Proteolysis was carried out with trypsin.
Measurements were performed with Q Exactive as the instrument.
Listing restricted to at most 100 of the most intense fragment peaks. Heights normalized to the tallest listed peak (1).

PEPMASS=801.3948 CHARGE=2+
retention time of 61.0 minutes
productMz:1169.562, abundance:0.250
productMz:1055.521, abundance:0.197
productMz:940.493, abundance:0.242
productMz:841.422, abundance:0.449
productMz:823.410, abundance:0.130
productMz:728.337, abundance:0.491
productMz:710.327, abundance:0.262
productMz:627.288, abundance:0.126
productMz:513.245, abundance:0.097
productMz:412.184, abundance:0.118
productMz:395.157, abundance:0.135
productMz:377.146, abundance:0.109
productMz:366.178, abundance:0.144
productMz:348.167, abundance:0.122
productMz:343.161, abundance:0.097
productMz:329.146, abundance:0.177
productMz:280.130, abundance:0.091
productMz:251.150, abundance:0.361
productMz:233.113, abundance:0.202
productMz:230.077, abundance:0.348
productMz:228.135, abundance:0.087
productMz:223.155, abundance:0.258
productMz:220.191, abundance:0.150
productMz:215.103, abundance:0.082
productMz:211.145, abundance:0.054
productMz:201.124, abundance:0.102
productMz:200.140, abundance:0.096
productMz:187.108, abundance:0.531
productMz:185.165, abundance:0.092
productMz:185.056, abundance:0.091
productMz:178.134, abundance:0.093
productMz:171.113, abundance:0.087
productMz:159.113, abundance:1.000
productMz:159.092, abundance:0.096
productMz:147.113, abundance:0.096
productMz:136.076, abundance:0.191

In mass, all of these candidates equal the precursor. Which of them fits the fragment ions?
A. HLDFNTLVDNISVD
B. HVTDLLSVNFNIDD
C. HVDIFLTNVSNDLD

A; HLDFNTLVDNISVD. The counts of b and y ions that match are 10 for A, 0 for B and 1 for C.

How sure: very strong, 99%
Explained peaks: int(SV-CO) at 159.113; int(SV) at 187.108; int(NI-CO) at 200.140; int(IS) at 201.124; y2-H2O at 215.103; a2 at 223.155; int(NI) at 228.135; int(DN) at 230.077; y2 at 233.113; b2 at 251.150; int(VDN) at 329.146; int(DNI) at 343.161; b3-H2O at 348.167; b3 at 366.178; int(DFN) at 377.146; b4 at 513.245; b5 at 627.288; b6-H2O at 710.327; b6 at 728.337; b7-H2O at 823.410; b7 at 841.422; b8 at 940.493; b9 at 1055.521; b10 at 1169.562